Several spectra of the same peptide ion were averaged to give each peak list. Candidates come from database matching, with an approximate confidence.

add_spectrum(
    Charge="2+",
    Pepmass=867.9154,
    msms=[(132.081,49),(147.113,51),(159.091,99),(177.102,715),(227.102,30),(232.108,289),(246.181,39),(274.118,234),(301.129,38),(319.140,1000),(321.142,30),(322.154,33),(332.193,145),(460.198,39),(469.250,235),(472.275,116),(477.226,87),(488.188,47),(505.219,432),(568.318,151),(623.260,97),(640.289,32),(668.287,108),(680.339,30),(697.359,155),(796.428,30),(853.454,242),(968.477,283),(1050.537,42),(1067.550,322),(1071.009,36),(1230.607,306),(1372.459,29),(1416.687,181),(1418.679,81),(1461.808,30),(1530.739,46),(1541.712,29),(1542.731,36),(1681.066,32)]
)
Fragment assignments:
147.113,y1
159.091,W immonium
177.102,a1
301.129,b2-H2O
319.140,b2
332.193,y3
469.250,y4
477.226,a3
488.188,b3-NH3
505.219,b3
568.318,y5
640.289,a4
668.287,b4
680.339,y6-NH3
697.359,y6
796.428,y7
853.454,y8
968.477,y9
1067.550,y10
1230.607,y11
1416.687,y12
1530.739,y13
Plausible peptides:
  F(+57.02)NWYVDGVEVHNAK	firm, 99%
Modified residues: carbamidomethylation on F1 | Formula: C80H111N21O23 | Calculated mass: 1733.8162 Da | Intensity explained: 79% | Bonds covered: 12 of 13 | Residues the ladder does not order: N12-A13

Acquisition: Dissociation method: HCD.